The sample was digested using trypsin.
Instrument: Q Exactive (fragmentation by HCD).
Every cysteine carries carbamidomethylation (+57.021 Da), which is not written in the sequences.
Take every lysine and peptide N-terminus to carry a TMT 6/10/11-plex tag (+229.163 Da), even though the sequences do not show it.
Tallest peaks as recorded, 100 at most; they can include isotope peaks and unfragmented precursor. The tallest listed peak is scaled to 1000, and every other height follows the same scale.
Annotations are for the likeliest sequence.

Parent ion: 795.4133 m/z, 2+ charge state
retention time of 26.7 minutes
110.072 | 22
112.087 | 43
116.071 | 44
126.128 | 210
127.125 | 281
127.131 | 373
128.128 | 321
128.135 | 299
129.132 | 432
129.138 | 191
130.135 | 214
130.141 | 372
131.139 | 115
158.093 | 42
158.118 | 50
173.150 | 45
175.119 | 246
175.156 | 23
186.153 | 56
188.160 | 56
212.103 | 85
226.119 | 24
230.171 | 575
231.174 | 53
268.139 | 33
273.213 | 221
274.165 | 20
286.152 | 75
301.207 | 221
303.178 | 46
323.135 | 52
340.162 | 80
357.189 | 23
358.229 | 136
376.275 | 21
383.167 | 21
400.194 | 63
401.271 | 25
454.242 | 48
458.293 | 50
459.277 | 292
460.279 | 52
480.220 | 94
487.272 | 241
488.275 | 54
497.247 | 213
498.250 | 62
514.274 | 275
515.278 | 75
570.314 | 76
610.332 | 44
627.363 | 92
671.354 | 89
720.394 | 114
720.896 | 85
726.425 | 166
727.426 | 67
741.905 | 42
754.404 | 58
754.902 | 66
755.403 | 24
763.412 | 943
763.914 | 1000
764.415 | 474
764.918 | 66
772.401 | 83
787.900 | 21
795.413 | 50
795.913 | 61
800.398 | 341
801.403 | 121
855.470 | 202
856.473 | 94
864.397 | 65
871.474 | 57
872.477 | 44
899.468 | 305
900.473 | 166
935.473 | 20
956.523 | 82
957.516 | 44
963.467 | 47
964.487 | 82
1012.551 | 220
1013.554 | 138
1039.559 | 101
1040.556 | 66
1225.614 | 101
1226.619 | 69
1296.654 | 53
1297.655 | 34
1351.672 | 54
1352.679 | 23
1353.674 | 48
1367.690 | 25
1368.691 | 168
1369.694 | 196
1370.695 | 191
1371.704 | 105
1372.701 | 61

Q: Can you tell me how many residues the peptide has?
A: Its length is 12 residues.

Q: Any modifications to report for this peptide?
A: Yes, it is modified: oxidation on M4.

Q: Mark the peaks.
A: 112.087 immonium R-17, 126.128 tag reporter, 127.125 tag reporter, 127.131 tag reporter, 128.128 tag reporter, 128.135 tag reporter, 129.132 tag reporter, 129.138 tag reporter, 130.135 tag reporter, 130.141 tag reporter, 131.139 tag reporter, 158.093 y1-17, 175.119 y1, 230.171 tag ion, 231.174 tag ion isotope, 273.213 a1, 286.152 y2-17, 301.207 b1, 303.178 y2, 340.162 internal PNQ, 358.229 b2, 400.194 y3-17, 459.277 a3, 460.279 a3 isotope, 487.272 b3, 488.275 b3 isotope, 497.247 y4-17, 498.250 y4-17 isotope, 514.274 y4, 515.278 y4 isotope, 570.314 b4-64, 610.332 y5-17, 627.363 y5, 671.354 b5-64, 726.425 y6, 727.426 y6 isotope, 763.412 p-64^2, 763.914 p-64^2 isotope, 764.415 p-64^2 2nd isotope, 764.918 p-64^2 3rd isotope, 795.413 p^2, 795.913 p^2 isotope, 800.398 b6-64, 801.403 b6-64 isotope, 855.470 y7, 856.473 y7 isotope, 864.397 b6, 899.468 b7-64, 900.473 b7-64 isotope, 935.473 a7, 956.523 y8, 963.467 b7, 1012.551 b8-64, 1013.554 b8-64 isotope, 1039.559 y9-64, 1040.556 y9-64 isotope, 1225.614 y11-64, 1226.619 y11-64 isotope

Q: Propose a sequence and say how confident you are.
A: AGEM[+15.9949]TEVLPNQR [0.99]

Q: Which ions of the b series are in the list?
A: b1, b2, b3, b6 and b7.

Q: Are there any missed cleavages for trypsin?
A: No site was missed.